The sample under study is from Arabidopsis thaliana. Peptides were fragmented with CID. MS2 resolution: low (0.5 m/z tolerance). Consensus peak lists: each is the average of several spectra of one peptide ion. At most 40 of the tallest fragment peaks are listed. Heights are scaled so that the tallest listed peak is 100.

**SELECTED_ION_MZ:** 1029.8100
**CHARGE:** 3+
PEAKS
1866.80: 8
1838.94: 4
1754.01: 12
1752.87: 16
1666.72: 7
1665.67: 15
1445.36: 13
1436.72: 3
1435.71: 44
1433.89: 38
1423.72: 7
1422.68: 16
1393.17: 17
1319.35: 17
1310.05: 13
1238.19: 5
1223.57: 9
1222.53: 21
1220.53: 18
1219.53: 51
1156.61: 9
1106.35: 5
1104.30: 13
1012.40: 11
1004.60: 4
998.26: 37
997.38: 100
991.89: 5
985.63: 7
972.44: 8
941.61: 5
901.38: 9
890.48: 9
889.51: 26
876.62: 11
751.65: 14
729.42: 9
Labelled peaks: 729.42 = y3, 889.51 = y4, 1222.53 = y6, 1422.68 = y8, 941.61 = b5, 1219.53 = b7, 751.65 = b10²⁺, 1665.67 = b11, 1752.87 = b12, 1319.35 = b18²⁺, 1310.05 = b18-H2O²⁺, 890.48 = y4 isotope, 1220.53 = b7 isotope, 1223.57 = y6 isotope, 1423.72 = y8 isotope, 1666.72 = b11 isotope, 1754.01 = b12 isotope
Ranked matches: {"(+304.21)-GFWDMYDPEGYSLWFC(+57.02)DYK(+304.21)": "99%"}
Calculated mass: 3086.4080 Da
Matched intensity: 43%
Cleavages seen: 9 of 18
Order not shown by the fragments: G1-M5, Y6-D7, P8-G10, W14-F15, D17-Y18